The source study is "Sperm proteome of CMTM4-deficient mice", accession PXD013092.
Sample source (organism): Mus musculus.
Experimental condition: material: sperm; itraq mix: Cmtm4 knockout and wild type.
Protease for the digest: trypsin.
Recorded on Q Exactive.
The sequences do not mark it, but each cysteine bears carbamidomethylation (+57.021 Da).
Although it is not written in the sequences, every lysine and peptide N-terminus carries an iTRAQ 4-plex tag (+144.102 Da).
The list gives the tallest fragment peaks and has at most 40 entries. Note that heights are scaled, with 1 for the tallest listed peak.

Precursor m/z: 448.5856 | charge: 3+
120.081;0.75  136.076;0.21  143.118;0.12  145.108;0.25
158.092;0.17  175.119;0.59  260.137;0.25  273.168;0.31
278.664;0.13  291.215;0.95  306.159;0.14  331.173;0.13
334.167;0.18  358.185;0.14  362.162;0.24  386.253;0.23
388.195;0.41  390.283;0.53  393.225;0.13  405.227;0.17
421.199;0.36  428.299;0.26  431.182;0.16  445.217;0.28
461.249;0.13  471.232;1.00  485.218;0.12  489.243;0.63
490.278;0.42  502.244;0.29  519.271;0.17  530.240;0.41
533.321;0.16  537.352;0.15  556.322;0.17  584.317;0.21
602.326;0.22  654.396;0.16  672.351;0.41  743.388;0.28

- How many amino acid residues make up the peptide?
  Number of residues: 11.

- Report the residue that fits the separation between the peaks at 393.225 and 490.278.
  The spacing of 97.053 matches proline (P), whose residue mass is 97.053.

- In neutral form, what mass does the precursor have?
  1342.735 Da, obtained as 3 × (m/z − 1.00728).

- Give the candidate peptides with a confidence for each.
  * ILGPEAEPAFR: 99%

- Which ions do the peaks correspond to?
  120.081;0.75[imm F]  136.076;0.21[?]  143.118;0.12[?]  145.108;0.25[intact tag]
158.092;0.17[y1-NH3]  175.119;0.59[y1]  260.137;0.25[?]  273.168;0.31[?]
278.664;0.13[?]  291.215;0.95[?]  306.159;0.14[?]  331.173;0.13[?]
334.167;0.18[?]  358.185;0.14[?]  362.162;0.24[?]  386.253;0.23[?]
388.195;0.41[?]  390.283;0.53[?]  393.225;0.13[y3]  405.227;0.17[?]
421.199;0.36[?]  428.299;0.26[b3]  431.182;0.16[?]  445.217;0.28[?]
461.249;0.13[?]  471.232;1.00[?]  485.218;0.12[?]  489.243;0.63[?]
490.278;0.42[y4]  502.244;0.29[?]  519.271;0.17[?]  530.240;0.41[?]
533.321;0.16[?]  537.352;0.15[?]  556.322;0.17[?]  584.317;0.21[?]
602.326;0.22[?]  654.396;0.16[b5]  672.351;0.41[y6-H2O]  743.388;0.28[?]

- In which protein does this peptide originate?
  Probable glutathione peroxidase 8 (Gpx8, Q9D7B7), residues 142 to 152.

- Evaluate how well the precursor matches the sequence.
  By calculation the m/z is 448.5862, which means an error of -1.3 ppm.